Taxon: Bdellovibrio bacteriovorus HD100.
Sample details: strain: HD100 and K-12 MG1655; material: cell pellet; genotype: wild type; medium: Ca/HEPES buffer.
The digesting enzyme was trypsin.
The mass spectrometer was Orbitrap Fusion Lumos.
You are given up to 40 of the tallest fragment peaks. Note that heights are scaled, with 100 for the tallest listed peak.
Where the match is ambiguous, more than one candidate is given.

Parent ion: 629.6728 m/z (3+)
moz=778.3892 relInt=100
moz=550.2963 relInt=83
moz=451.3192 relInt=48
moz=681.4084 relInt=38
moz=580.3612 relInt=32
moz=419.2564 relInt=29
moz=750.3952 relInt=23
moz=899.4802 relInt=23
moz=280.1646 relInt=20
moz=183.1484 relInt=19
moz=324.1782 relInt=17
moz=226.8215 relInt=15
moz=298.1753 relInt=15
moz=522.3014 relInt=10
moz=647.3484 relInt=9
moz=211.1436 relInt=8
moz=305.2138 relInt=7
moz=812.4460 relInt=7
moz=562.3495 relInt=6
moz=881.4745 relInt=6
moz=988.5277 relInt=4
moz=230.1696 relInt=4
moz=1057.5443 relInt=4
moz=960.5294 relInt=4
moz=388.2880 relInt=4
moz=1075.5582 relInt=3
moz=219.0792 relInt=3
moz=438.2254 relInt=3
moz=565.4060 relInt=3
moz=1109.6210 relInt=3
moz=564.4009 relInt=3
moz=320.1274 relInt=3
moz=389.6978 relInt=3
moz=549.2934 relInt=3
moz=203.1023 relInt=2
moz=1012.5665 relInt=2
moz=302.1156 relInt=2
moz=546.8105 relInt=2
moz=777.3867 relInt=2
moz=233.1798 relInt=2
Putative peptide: (+304.21)-NMPMPISMTEK(+304.21)
Estimated confidence: very high, 99%
PTMs: a TMTpro tag on the N-terminus and a TMTpro tag on K11 | Calculated mass: 1885.9961 Da | Bond coverage: 10 of 10 | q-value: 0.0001 | Protein: HD-GYP domain-containing protein (Bd1822, Q6MM25) | Order not fixed by the main ion series: none
Ions assigned: 451.32 y1+ +K(+304.21) | 580.36 y2+ +E | 681.41 y3+ +T | 812.45 y4+ +M | 899.48 y5+ +S | 1012.57 y6+ +I | 1109.62 y7+ +P | 419.26 b1+ +(+304.21)-N | 550.30 b2+ +M | 647.35 b3+ +P | 778.39 b4+ +M | 988.53 b6+ +PI | 1075.56 b7+ +S | 562.35 y2-H2O+ | 881.47 y5-H2O+ | 1057.54 b7-H2O+ | 522.30 a2+ | 750.40 a4+ | 960.53 a6+ | 183.15 internal PI-CO | 211.14 internal PI | 219.08 internal SM | 280.16 internal PIS-H2O | 298.18 internal PIS | 302.12 internal SMT-H2O | 320.13 internal SMT | 305.21 intact tag